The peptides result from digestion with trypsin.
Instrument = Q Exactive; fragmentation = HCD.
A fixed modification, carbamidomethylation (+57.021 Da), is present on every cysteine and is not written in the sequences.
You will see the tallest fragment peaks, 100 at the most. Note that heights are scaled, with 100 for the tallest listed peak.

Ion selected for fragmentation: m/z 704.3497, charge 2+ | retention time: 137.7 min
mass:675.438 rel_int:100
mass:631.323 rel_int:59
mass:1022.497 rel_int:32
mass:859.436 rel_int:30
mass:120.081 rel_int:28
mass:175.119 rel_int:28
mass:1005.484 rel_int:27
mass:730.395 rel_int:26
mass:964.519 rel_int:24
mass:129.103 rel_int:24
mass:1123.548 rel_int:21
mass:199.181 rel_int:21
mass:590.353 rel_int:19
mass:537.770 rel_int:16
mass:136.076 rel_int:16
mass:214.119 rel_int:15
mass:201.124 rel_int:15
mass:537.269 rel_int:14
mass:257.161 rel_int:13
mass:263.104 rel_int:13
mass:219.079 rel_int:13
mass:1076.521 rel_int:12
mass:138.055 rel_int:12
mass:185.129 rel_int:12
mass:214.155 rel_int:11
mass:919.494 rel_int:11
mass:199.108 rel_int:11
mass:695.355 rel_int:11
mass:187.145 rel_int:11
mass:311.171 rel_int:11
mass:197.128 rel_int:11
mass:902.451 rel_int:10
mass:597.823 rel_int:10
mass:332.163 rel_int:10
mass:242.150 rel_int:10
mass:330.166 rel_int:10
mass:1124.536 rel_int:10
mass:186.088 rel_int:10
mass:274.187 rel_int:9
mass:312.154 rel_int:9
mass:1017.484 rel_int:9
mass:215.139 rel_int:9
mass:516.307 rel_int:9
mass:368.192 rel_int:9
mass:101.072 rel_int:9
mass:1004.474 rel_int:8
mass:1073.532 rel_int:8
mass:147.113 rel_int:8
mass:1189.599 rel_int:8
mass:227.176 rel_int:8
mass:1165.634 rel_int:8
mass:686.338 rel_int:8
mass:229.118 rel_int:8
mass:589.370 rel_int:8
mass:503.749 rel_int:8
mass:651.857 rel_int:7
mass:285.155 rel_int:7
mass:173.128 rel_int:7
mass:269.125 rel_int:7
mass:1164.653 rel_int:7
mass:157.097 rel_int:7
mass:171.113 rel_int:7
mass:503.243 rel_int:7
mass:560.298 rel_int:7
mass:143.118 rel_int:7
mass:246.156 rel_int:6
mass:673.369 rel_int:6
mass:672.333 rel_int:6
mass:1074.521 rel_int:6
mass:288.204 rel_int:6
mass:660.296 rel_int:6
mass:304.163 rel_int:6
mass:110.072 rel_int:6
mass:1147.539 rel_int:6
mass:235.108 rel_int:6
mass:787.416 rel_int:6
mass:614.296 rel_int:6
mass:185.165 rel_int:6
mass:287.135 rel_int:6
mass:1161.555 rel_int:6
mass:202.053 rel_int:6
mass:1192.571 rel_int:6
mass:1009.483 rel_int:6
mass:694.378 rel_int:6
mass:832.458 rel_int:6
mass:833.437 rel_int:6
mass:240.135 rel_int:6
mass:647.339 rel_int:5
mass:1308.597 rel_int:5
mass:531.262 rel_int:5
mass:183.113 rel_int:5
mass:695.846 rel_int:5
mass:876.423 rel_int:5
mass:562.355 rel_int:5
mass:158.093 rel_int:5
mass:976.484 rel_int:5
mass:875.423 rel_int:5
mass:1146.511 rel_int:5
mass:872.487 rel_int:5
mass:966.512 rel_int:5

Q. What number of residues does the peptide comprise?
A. A total of 13 residues.

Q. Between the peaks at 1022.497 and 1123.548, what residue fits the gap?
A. Observed 101.051, residue mass 101.048, matched to threonine (T).

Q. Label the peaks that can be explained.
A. y_1 at 175.119; y_2 at 274.187; y_5 at 631.323; y_6 at 730.395; y_7 at 859.436; y_8 at 1022.497; y_9 at 1123.548; b_2 at 157.097; b_3 at 214.119; b_4 at 285.155; b_10 at 1005.484; y_1-NH3 at 158.093; y_2-NH3 at 257.161; y_5-NH3 at 614.296; y_8-NH3²⁺ at 503.243; b_5-H2O at 368.192; b_6-H2O at 531.262; b_7-H2O at 660.296; a_2 at 129.103; parent-H2O²⁺ at 695.355; parent-NH3²⁺ at 695.846; internal GGA at 186.088; internal GGAT at 287.135; imm. Y at 136.076; y_8-NH3²⁺ isotope at 503.749

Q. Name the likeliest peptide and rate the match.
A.
1) VGGATYQ(+0.98)VPMEVR 99%

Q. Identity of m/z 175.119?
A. The peak at m/z 175.119 belongs to y_1, i.e. the last residue (R), charge 1+.